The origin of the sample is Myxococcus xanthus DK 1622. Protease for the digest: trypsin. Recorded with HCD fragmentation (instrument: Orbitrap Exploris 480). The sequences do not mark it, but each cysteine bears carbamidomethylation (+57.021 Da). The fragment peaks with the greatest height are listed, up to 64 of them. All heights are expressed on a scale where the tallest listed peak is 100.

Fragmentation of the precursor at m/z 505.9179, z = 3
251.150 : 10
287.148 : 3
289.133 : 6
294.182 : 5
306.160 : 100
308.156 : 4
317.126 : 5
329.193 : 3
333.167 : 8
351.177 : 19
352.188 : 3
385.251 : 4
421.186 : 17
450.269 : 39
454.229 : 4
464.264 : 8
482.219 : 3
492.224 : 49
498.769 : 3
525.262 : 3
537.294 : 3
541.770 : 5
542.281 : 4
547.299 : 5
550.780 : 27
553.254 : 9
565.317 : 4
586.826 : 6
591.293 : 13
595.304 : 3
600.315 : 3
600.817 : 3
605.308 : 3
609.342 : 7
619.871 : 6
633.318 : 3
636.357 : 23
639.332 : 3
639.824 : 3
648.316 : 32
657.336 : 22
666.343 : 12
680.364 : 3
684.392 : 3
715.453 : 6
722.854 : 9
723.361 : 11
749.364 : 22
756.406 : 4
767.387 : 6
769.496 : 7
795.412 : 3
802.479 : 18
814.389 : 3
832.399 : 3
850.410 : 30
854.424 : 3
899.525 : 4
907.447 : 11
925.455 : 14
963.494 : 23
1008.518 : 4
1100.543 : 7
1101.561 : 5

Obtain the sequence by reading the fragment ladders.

Precursor at m/z 505.9179 and 3+, hence neutral mass 1514.732 Da.

y ions: C-terminus first, starting mass water plus a proton (19.018):
y2 306.160: +287.142 = a gap that fits M + R, or T + W (order open)
y3 421.186: +115.026 = D
y4 492.224: +71.038 = A
y5 591.293: +99.069 = V
y6 648.316: +57.023 = G
y7 749.364: +101.048 = T
y8 850.410: +101.046 = T
y9 963.494: +113.084 = L/I
y10 1100.543: +137.049 = H
From the last y ion up to MH+: 415.20 = a stretch of undetermined residues

The b series is read from the N-terminus and starts from a proton (1.007):
b(n) 317.126: +316.119 = a gap that fits C(+57.02) + R (order open)
b(n) 553.254: +236.128 = a gap that fits H + V (order open)
b(n) 666.343: +113.089 = L/I
b(n) 767.387: +101.044 = T
b(n) 925.455: +158.068 = a gap that fits A + S, or G + T (order open)

Between the cleavages of b 317.126 and y 1100.543, by the precursor mass: 99.08 = V

Partial sequence: [316.119]VHLTTGVAD[287.142]. L stands for leucine or isoleucine, which have the same mass.

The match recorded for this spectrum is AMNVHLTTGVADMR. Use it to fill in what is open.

AMN weighs 316.121, for the gap of 316.119.
MR weighs 287.142, for the gap of 287.142.
Its calculated mass is 1514.733 Da, and the precursor gives 1514.732.

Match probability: 99%
Interpreted peaks: y2 at 306.160; y3 at 421.186; y4 at 492.224; y5 at 591.293; y6 at 648.316; y7 at 749.364; y8 at 850.410; y9 at 963.494; y10 at 1100.543; y10++ at 550.780; y11++ at 600.315; y12++ at 657.336; y13++ at 722.854; b3 at 317.126; b5 at 553.254; b6 at 666.343; b7 at 767.387; b9 at 925.455; y8-H2O at 832.399; y10-H2O++ at 541.770; b9-H2O at 907.447; b9-H2O++ at 454.229; a3 at 289.133; a5 at 525.262; internal HL at 251.150; internal NVH at 351.177; internal NVHL at 464.264; internal MNVH at 482.219; y11++ 13C at 600.817; y13++ 13C at 723.361